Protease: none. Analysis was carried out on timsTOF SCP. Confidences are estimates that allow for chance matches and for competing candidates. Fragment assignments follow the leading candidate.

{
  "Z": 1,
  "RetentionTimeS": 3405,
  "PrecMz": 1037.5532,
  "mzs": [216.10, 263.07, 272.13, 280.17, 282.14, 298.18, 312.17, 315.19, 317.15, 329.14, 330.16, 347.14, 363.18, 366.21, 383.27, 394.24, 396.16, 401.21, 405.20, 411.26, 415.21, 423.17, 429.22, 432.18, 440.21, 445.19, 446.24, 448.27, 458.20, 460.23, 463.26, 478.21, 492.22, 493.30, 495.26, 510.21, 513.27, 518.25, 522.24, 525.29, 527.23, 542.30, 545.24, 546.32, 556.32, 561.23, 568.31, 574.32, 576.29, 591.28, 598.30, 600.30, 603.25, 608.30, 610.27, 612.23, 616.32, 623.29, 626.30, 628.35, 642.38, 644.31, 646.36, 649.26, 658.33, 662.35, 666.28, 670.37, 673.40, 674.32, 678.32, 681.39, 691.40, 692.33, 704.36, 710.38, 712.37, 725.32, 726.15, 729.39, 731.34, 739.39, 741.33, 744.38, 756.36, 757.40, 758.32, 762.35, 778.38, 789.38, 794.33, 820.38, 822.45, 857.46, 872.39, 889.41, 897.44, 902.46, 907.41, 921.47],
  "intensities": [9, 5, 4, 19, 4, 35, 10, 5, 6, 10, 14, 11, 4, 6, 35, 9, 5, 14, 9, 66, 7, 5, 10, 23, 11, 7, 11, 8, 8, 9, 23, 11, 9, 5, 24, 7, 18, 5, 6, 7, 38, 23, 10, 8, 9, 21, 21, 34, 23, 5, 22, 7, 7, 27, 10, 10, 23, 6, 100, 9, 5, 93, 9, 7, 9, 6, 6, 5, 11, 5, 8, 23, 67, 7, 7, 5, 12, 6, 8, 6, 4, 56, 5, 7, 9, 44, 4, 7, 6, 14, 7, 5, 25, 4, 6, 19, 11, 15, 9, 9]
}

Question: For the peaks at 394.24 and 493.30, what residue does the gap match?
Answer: Difference 99.06, in line with valine (V) (residue mass 99.07).

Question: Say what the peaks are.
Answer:
ion	m/z
b2+	216.10
int. PTV-H2O	280.17
int. PTV	298.18
b3+	347.14
y3+	394.24
int. PTVI	411.26
int. MPTV	429.22
y4+	493.30
b5-H2O+	527.23
b5+	545.24
int. PTVIY	574.32
a6+	616.32
b6-H2O+	626.30
b6+	644.31
y6-H2O+	673.40
y6+	691.40
b7-H2O+	739.39
b7+	757.40
y7+	822.45
b8-H2O+	902.46

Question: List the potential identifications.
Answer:
- SQMPTVIYV (prob. 99%)

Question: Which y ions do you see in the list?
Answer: y3, y4, y6 and y7.

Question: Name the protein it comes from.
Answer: Ligand-dependent nuclear receptor-interacting factor 1 (LRIF1, Q5T3J3), residues 224 to 232.

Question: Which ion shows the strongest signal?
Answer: m/z 626.30 = b6-H2O+; the first 6 residues (SQMPTV), charge 1+ after loss of water.

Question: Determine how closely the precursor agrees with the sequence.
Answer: That is an error of +18.9 ppm, since the calculated m/z is 1037.5336.